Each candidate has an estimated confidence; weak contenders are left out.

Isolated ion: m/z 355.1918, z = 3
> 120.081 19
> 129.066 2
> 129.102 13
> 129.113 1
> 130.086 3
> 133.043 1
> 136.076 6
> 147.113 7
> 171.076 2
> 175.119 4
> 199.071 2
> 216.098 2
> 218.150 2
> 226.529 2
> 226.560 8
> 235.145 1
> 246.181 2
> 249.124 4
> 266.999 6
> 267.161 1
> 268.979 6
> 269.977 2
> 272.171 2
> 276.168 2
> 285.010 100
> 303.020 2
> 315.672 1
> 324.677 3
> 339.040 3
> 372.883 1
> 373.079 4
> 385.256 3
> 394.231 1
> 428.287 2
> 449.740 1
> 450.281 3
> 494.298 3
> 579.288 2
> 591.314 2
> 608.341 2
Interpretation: FEAC(+57.02)KPIAK
ID confidence: high
PTMs: carbamidomethylation on C4; Chemical formula: C48H78N12O13S; Monoisotopic mass: 1062.5532 Da; Intensity explained: 24%; Backbone bonds with an ion: 4 of 8; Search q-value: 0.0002; Measured neutral mass: 1062.554 Da; Order not shown by the fragments: F1-E2, A3-K5, P6-I7
What each peak is:
  120.081 immonium F
  129.102 y1-18
  147.113 y1
  249.124 a2
  130.086 y1-17
  218.150 y2
  428.287 y4
  133.043 immonium C(cam)
  394.231 y7^2
  449.740 y8-18^2

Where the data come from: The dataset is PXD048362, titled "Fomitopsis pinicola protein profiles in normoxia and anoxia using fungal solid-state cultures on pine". The origin of the sample is Fomitopsis pinicola. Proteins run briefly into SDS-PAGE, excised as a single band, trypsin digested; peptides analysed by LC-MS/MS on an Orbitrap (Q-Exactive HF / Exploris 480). The enzyme used for digestion was trypsin. Instrument for these spectra: Orbitrap Exploris 480.